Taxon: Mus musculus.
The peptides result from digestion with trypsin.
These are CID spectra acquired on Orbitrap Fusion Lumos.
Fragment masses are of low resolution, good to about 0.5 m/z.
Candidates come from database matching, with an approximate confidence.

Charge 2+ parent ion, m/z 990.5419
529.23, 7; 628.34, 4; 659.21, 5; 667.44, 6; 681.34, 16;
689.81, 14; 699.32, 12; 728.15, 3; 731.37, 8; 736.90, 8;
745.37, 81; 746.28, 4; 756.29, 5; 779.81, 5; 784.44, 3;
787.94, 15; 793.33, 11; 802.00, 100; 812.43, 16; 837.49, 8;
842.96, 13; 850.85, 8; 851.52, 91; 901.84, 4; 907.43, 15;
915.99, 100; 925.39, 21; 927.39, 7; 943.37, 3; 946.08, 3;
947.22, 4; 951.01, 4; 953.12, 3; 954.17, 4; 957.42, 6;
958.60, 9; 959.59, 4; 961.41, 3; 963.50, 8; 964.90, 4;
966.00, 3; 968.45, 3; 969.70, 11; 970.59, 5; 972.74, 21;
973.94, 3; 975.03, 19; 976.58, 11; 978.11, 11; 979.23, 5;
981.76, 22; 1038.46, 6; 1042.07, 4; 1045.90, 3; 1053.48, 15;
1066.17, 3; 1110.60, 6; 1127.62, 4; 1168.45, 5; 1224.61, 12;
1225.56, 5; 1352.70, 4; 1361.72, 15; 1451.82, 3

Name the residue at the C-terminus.
Methionine (M)

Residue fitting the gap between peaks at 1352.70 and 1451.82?
That is a gap of 99.12, so it matches valine (V) (residue mass 99.07).

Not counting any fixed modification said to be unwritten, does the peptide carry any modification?
Modified: yes (a TMT 6/10/11-plex tag on the N-terminus).

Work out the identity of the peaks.
756.29  y6+
927.39  y8+
1168.45  y10+
1352.70  y12+
1451.82  y13+
529.23  b3+
628.34  b4+
699.32  b5+
812.43  b6+
925.39  b7+
1053.48  b8+
1110.60  b9+
1224.61  b10+
1361.72  b11+
745.37  b12++
802.00  b13++
851.52  b14++
915.99  b15++
1038.46  y9-NH3+
681.34  b5-H2O+
907.43  b7-H2O+
784.44  a6+
981.76  precursor-H2O++
1225.56  b10+ isotope

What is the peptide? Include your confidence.
[TMT6plex]-LGEVALLQGNHQIVEM, probability 0.99

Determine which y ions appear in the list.
y6, y8, y10, y12 and y13.

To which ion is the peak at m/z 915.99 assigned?
mz=915.99; ion=b15++; description=the first 15 residues (LGEVALLQGNHQIVE), charge 2+